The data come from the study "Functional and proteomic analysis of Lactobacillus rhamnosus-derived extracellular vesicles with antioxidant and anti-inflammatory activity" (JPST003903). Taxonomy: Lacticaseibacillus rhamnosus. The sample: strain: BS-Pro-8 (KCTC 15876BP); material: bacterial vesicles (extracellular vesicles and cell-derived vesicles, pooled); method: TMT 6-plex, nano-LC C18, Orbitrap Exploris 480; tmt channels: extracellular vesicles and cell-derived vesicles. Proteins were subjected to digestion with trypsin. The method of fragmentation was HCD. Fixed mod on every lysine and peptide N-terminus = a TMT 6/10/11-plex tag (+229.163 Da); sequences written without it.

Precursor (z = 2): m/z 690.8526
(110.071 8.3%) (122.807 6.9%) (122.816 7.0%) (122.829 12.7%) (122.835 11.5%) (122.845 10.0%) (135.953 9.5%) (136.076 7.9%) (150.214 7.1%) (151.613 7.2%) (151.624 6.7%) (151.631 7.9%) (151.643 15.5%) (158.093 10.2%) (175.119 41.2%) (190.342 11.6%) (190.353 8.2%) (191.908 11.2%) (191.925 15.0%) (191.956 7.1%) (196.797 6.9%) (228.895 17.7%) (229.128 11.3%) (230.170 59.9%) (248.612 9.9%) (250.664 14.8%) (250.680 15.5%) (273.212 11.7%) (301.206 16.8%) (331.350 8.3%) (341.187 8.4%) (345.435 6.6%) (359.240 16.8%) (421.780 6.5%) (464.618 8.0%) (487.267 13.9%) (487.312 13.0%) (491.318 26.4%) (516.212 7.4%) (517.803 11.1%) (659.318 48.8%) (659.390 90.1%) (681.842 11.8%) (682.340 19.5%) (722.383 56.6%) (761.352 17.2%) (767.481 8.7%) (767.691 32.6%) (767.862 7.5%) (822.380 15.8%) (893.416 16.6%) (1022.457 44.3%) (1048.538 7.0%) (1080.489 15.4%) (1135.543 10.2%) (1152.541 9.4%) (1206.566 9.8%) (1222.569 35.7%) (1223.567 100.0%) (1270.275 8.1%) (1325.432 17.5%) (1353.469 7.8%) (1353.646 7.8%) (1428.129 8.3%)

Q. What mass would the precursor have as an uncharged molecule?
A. Result 1379.691 Da; calc: (m/z − 1.00728) × 2.

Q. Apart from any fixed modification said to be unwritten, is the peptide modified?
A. None.

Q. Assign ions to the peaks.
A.
cleaved tag: 230.170
y6: 722.383
b4: 659.318
b7: 1022.457
y1: 175.119
prec-NH3^2+: 682.340
y3: 359.240
b1: 301.206
b6: 893.416
b5: 822.380
y9: 1080.489
prec-H2O^2+: 681.842
a1: 273.212
y2-NH3: 229.128
b8: 1135.543
y1-NH3: 158.093
b9: 1206.566
imm Y: 136.076

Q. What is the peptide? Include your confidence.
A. ANEDYAEIAR, 99%

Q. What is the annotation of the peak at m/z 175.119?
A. The signal at m/z 175.119 corresponds to y1, namely the last residue (R), charge 1+.